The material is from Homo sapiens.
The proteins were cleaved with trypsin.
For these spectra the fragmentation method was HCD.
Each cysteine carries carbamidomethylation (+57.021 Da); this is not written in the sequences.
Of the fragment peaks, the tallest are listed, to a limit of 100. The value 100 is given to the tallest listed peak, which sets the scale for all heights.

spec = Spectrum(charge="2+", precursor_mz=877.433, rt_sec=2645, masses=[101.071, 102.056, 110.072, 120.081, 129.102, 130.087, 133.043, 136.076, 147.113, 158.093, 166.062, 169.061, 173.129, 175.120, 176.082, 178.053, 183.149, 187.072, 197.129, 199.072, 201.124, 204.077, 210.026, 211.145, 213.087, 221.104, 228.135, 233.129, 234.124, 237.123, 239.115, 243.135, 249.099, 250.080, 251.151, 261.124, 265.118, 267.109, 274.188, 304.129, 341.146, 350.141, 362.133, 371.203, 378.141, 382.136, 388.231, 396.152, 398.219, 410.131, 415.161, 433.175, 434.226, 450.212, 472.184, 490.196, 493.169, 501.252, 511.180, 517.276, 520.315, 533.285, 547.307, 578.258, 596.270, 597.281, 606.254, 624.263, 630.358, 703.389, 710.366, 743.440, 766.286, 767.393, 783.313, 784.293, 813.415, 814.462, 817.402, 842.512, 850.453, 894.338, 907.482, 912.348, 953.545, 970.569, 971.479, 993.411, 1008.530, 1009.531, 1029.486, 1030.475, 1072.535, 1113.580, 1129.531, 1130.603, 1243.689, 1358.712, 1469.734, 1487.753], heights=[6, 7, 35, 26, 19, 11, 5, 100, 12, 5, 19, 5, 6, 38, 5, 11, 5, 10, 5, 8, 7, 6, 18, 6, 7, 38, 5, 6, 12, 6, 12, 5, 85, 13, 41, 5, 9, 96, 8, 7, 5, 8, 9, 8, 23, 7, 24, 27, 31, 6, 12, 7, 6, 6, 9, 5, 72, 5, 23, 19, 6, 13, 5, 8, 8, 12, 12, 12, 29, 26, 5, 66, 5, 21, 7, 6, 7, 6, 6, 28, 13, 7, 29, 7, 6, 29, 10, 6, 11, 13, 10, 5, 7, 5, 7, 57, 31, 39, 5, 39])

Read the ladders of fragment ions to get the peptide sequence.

Given a precursor m/z of 877.433 and a charge of 2+, the neutral mass equals 1752.851 Da.

Beginning at water plus a proton (19.018), read the y ions from the C-terminus:
y1 175.120: +156.102 = R
y2 274.188: +99.068 = V
y3 388.231: +114.043 = N
y4 517.276: +129.045 = E
y5 630.358: +113.082 = L/I
y6 743.440: +113.082 = L/I
y7 842.512: +99.072 = V
y8 970.569: +128.057 = Q
y9 1130.603: +160.034 = C(+57.02)
y10 1243.689: +113.086 = L/I
y11 1358.712: +115.023 = D
y12 1487.753: +129.041 = E
The whole peptide (MH+) lies 266.11 above the last y ion, matching a gap (could be E + H, in either order)

The b ladder begins at 1.007 (a proton) and is read from the N-terminus:
b2 267.109: +266.102 = a gap (could be E + H, in either order)
b3 396.152: +129.043 = E
b4 511.180: +115.028 = D
b5 624.263: +113.083 = L/I
b6 784.293: +160.030 = C(+57.02)
b7 912.348: +128.055 = Q

Result: [266.102]EDLCQVLLENVR, incomplete where a mass is shown. Read L as L or I.

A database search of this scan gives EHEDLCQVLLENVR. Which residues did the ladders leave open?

Gap 266.102 -> EH (266.102)
Peptide mass: 1752.846 Da (calculated).

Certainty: near certain, 99%
Fragment ions:
101.071: imm Q
102.056: a1
110.072: imm H
133.043: imm C(cam)
158.093: y1-NH3
175.120: y1
228.135: int. QV
239.115: a2
243.135: int. LE
249.099: b2-H2O
267.109: b2
274.188: y2
371.203: y3-NH3
378.141: b3-H2O
382.136: int. HED
388.231: y3
396.152: b3
493.169: b4-H2O
501.252: int. LCQV
511.180: b4
517.276: y4
596.270: a5
606.254: b5-H2O
624.263: b5
630.358: y5
743.440: y6
766.286: b6-H2O
784.293: b6
842.512: y7
894.338: b7-H2O
912.348: b7
953.545: y8-NH3
970.569: y8
993.411: b8-H2O
1113.580: y9-NH3
1130.603: y9
1243.689: y10
1358.712: y11
1469.734: y12-H2O
1487.753: y12